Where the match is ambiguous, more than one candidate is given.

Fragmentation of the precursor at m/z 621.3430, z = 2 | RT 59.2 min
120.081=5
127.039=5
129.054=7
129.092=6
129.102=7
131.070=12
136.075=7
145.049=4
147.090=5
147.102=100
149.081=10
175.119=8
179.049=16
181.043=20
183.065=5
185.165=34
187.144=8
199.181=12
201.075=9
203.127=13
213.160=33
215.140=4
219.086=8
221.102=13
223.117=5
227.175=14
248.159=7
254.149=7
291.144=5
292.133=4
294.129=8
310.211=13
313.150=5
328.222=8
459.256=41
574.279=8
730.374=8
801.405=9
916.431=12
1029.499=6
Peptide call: VLLDAGVDPNTK (0.99)
Precursor error: +4.1 ppm | Backbone bonds with an ion: 7 of 11 | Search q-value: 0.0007 | From protein: Uncharacterized protein (CHLRE_01g052150v5, A0A2K3E846) | Location: 858-869 | Precursor neutral mass: 1240.671 Da
Assignments:
| m/z | ion |
|---|---|
| 248.159 | y2 |
| 459.256 | y4 |
| 574.279 | y5 |
| 730.374 | y7 |
| 801.405 | y8 |
| 916.431 | y9 |
| 213.160 | b2 |
| 129.102 | y1-H2O |
| 185.165 | a2 |
| 313.150 | int. PNT |

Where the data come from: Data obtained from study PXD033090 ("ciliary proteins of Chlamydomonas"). Sampled organism(s): Chlamydomonas reinhardtii. The study asks how different transition zone proteins control the protein composition of cilia in Chlamydomonas reinhardtii. Cilia were isolated from wild type and three transition zone mutants (tctn1, cep290, nphp4) and profiled by label-free proteomics. Experimental condition: strain: 21gr (CC-1690, mt+); genotype: wild type; material: cilia. The peptides result from digestion with trypsin. Instrument used: Q Exactive HF. Fragmentation used: HCD.